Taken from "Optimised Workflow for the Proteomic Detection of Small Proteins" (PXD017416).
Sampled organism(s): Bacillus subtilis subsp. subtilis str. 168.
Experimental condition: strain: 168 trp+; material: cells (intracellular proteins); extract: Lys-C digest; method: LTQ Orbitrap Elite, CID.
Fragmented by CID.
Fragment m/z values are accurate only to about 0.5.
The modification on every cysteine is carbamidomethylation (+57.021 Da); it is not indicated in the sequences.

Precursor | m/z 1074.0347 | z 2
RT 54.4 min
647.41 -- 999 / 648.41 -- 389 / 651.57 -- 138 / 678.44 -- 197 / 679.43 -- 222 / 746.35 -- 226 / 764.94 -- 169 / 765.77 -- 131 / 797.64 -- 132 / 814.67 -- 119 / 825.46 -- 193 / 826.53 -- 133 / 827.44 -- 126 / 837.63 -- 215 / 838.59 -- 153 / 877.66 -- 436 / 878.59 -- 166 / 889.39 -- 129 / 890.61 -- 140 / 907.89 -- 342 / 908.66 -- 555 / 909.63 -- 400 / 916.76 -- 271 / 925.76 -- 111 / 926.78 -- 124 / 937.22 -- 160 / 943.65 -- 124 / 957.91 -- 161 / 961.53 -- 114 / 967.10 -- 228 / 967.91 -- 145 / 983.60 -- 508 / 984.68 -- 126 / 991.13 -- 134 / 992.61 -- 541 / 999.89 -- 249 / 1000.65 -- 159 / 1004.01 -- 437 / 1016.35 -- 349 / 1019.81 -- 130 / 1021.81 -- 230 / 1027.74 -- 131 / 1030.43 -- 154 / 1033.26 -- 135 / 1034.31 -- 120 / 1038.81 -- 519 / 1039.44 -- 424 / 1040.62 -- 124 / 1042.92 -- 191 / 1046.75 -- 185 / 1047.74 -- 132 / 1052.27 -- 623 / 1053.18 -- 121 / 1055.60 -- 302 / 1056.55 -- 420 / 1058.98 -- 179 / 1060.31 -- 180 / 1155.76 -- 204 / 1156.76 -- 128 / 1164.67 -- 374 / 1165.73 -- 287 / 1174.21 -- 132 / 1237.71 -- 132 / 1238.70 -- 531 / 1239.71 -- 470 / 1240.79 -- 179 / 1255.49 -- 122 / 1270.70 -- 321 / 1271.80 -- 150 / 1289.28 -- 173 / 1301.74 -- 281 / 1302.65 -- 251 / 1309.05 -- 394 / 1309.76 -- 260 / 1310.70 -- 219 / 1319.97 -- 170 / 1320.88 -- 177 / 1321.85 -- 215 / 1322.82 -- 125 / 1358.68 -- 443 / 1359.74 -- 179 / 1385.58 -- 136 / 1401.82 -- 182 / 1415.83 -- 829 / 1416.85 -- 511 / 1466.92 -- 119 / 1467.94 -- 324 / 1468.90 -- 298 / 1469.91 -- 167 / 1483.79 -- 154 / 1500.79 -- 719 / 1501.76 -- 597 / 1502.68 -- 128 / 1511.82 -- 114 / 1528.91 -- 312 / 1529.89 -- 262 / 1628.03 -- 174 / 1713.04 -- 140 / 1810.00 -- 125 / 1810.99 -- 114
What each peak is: 647.41 = y5, 877.66 = y7 +MV, 992.61 = y8 +D, 1164.67 = y10 +GD, 1301.74 = y11 +H, 651.57 = y11²⁺, 1358.68 = y12 +G, 1415.83 = y13 +G, 1528.91 = y14 +L, 764.94 = y14²⁺, 1628.03 = y15 +V, 814.67 = y15²⁺, 916.76 = y17²⁺ +GF, 967.10 = y18²⁺ +T, 983.60 = b10, 1155.76 = b12 +GD, 1270.70 = b13 +D, 1401.82 = b14 +M, 1500.79 = b15 +V, 1810.00 = b18 +PLV, 1511.82 = y14-NH3, 648.41 = y5+i, 878.59 = y7+i, 984.68 = b10+i, 1156.76 = b12+i, 1165.73 = y10+i, 1271.80 = b13+i, 1302.65 = y11+i, 1359.74 = y12+i, 1416.85 = y13+i, 1501.76 = b15+i, 1529.89 = y14+i, 1810.99 = b18+i
What it could be:
1. DVTGFVLGGHGDDMVPLVRY | 99%
Share of listed intensity explained: 42%; Protein match: Malate dehydrogenase (mdh, P49814); Protein positions: 171-190; Taxon: Bacillus subtilis; Specificity: one end was not made by the enzyme